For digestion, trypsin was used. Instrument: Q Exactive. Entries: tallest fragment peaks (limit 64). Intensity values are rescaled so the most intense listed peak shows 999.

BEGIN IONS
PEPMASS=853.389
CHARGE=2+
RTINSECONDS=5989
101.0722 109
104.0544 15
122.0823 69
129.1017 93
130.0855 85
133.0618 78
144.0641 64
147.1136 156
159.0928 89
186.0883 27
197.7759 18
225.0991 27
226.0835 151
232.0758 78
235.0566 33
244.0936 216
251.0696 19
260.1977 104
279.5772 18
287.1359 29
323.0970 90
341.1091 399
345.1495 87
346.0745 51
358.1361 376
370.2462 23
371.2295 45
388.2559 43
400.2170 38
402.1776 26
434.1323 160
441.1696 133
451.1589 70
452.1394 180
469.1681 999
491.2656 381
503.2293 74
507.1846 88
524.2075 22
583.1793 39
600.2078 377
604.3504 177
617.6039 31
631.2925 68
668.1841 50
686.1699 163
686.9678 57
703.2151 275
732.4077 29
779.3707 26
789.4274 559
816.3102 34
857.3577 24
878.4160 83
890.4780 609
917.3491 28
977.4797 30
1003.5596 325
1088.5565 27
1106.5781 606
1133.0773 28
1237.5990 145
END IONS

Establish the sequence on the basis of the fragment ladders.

The precursor appears at m/z 853.389 with charge 2+; its neutral mass is 1704.763 Da.

y series from the C-terminal end, starting value H2O + H+ (19.018):
y1 147.1136: +128.0958 = K
y2 260.1977: +113.0841 = L/I
y3 388.2559: +128.0582 = Q
y4 491.2656: +103.0097 = C
y5 604.3504: +113.0848 = L/I
y6 732.4077: +128.0573 = Q
y7 789.4274: +57.0197 = G
y8 890.4780: +101.0506 = T
y9 1003.5596: +113.0816 = L/I
y10 1106.5781: +103.0185 = C
y11 1237.5990: +131.0209 = M
Subtracting the last y ion from MH+: 468.17 = a gap of unknown composition

The b series is read from the N-terminus and starts from a proton (1.007):
b? 226.0835: +225.0762 = a gap of unknown composition
b? 341.1091: +115.0256 = D
b? 469.1681: +128.0590 = Q
b? 600.2078: +131.0397 = M
b? 703.2151: +103.0073 = C
b? 816.3102: +113.0951 = L/I
b? 917.3491: +101.0389 = T

Partial sequence: <gap 225.0762>DQMCLTGQLCQLK. Each L may be isoleucine.

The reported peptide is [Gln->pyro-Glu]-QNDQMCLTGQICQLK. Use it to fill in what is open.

The gap of 225.0762 is [Gln->pyro-Glu]-QN, calculated 225.075.
Whole peptide: calculated 1704.763 Da, measured 1704.763.

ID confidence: firm
What each peak is: imm(Q) = 101.07; imm(M) = 104.05; y1-H2O = 129.10; y1-NH3 = 130.09; y1 = 147.11; internal-GQ = 186.09; b2 = 226.08; internal-CQ = 232.08; internal-MC = 235.06; internal-DQ = 244.09; y2 = 260.20; internal-TGQ = 287.14; b3-H2O = 323.10; b3 = 341.11; internal-NDQ = 358.14; y3-H2O = 370.25; y3-NH3 = 371.23; y3 = 388.26; internal-LTGQ = 400.22; internal-GQIC = 402.18; b4-H2O = 451.16; b4-NH3 = 452.14; b4 = 469.17; y4 = 491.27; b5-NH3 = 583.18; b5 = 600.21; y5 = 604.35; b6 = 703.22; y6 = 732.41; y7 = 789.43; b7 = 816.31; y8 = 890.48; b8 = 917.35; y9 = 1003.56; y10-H2O = 1088.56; y10 = 1106.58; y11 = 1237.60